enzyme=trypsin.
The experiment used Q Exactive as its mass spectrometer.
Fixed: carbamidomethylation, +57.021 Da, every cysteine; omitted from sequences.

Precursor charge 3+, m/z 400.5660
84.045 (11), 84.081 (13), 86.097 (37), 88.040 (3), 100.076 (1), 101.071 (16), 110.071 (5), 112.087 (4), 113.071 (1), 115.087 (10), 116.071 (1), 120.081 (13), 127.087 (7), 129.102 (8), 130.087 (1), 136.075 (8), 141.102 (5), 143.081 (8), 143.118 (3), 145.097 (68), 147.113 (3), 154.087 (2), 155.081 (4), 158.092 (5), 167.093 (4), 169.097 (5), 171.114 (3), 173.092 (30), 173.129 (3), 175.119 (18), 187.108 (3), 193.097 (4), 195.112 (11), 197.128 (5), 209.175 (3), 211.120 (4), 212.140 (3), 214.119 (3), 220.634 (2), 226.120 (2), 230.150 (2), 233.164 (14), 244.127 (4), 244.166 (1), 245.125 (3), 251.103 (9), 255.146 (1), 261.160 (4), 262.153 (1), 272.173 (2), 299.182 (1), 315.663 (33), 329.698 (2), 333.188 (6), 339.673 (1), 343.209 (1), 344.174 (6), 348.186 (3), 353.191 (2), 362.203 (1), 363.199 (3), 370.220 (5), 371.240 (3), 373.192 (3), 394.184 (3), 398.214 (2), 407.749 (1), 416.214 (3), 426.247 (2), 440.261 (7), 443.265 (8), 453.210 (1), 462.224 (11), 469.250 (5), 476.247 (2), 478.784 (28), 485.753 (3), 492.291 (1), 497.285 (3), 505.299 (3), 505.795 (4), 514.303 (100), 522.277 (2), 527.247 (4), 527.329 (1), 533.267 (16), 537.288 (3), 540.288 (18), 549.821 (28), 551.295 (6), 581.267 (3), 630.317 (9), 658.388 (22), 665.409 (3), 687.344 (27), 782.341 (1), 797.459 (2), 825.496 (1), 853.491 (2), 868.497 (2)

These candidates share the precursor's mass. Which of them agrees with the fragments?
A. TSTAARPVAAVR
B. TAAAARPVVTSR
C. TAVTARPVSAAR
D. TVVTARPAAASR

B. Looking at matched b and y ions, we get 2 for A, 12 for B, 4 for C and 4 for D.

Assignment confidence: high
Fragment ions: 175.119 is y1, 262.153 is y2, 363.199 is y3, 658.388 is y6, 329.698 is y6++, 407.749 is y7++, 443.265 is y8++, 478.784 is y9++, 514.303 is y10++, 549.821 is y11++, 173.092 is b2, 244.127 is b3, 158.092 is y1-NH3, 245.125 is y2-NH3, 797.459 is y7-NH3, 868.497 is y8-NH3, 505.299 is y10-H2O++, 505.795 is y10-NH3++, 155.081 is b2-H2O, 226.120 is b3-H2O, 145.097 is a2, 115.087 is internal AA-CO, 143.081 is internal AA, 197.128 is internal PV, 214.119 is internal AAA, 299.182 is internal AAR, 370.220 is internal AAAR, 112.087 is immonium R-NH3
Likely also present: IGPAEASR (2+), giving 171.114 is b2, 333.188 is y3, 533.267 is y5, 630.317 is y6, 687.344 is y7